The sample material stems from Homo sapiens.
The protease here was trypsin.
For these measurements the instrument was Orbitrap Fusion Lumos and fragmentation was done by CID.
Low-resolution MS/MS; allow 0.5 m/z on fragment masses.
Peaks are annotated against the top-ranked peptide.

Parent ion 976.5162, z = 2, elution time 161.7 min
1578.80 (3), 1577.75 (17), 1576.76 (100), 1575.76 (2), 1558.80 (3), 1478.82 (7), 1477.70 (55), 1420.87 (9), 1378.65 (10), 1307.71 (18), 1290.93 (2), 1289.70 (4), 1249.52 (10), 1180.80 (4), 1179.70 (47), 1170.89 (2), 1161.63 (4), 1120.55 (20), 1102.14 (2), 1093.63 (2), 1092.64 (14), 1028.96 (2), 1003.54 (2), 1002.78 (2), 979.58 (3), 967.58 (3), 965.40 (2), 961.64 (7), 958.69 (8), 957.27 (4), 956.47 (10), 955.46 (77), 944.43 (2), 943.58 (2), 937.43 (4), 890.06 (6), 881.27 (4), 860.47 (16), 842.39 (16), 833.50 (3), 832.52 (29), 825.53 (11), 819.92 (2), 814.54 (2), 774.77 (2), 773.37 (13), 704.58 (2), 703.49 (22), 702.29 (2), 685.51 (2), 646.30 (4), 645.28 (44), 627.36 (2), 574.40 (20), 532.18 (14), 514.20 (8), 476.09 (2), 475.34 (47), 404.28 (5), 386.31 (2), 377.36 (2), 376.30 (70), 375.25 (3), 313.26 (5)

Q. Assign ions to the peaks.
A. y(1) +K[TMT6plex] (376.30), y(2) +V (475.34), y(3) +V (574.40), y(4) +E (703.49), y(5) +E (832.52), y(6) +F (979.58), y(7) +I (1092.64), y(8) +S (1179.70), y(9) +Q (1307.71), y(10) +L (1420.87), y(12)++ +TQ (825.53), y(13)++ +E (890.06), b(3) +[Acetyl]-MET (404.28), b(4) +Q (532.18), b(5) +L (645.28), b(6) +Q (773.37), b(7) +S (860.47), b(9) +IF (1120.55), b(10) +E (1249.52), b(11) +E (1378.65), b(12) +V (1477.70), b(13) +V (1576.76), y(4)-H2O (685.51), y(5)-H2O (814.54), y(6)-H2O (961.64), y(8)-H2O (1161.63), y(9)-H2O (1289.70), b(4)-H2O (514.20), b(5)-H2O (627.36), b(7)-H2O (842.39), b(8)-H2O (955.46), b(13)-H2O (1558.80), parent-H2O++ (967.58), y(1) M+1 (377.36), b(5) M+1 (646.30), y(4) M+1 (704.58), y(5) M+1 (833.50), y(7) M+1 (1093.63), y(8) M+1 (1180.80), b(12) M+1 (1478.82), b(13) M+1 (1577.75)

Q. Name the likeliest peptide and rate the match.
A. [Acetyl]-METQLQSIFEEVVK[TMT6plex], 0.99

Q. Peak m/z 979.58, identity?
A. m/z 979.58 represents y(6), namely the last 6 residues (FEEVVK), charge 1+.